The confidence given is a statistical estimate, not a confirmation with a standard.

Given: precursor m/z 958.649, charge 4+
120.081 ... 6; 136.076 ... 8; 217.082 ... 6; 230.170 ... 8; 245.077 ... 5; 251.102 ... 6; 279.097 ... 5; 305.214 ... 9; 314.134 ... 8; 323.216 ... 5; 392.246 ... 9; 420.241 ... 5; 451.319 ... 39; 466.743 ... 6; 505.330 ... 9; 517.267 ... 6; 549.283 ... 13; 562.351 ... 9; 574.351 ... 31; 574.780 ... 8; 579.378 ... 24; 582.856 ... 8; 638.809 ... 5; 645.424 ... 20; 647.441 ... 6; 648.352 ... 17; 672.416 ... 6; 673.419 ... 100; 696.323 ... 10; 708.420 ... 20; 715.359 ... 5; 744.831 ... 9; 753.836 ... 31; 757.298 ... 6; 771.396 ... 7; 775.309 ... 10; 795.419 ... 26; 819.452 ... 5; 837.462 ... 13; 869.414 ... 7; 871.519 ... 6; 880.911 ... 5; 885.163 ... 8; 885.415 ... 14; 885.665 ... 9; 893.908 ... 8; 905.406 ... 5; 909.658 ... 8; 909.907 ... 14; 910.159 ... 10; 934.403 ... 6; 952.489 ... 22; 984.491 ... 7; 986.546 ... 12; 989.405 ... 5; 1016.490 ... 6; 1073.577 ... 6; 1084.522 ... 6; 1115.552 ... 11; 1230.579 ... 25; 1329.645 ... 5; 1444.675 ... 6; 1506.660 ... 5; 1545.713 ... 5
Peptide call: (+304.21)-DEVFHTDQDDPS(+79.97)S(+79.97)S(+79.97)DDEGM(+15.99)PYTRPVK(+304.21) 70%
Annotation:
- 120.081: imm F
- 136.076: imm Y
- 305.214: tag ion
- 392.246: a1
- 420.241: b1
- 451.319: y1
- 466.743: b5(2+)
- 517.267: b6(2+)
- 549.283: b2
- 574.780: b7(2+)
- 582.856: y7(2+)
- 638.809: b8(2+)
- 647.441: y3
- 648.352: b3
- 696.323: b9(2+)
- 744.831: b10-H2O(2+)
- 753.836: b10(2+)
- 795.419: b4
- 1506.660: b10

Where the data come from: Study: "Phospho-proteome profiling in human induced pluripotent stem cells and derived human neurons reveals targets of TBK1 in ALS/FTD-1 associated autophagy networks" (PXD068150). Taxonomy: Homo sapiens. Recorded for this sample: method: TMTpro 18-plex, Orbitrap HCD MS2. Digestion enzyme: trypsin. Precursor fragmentation: HCD.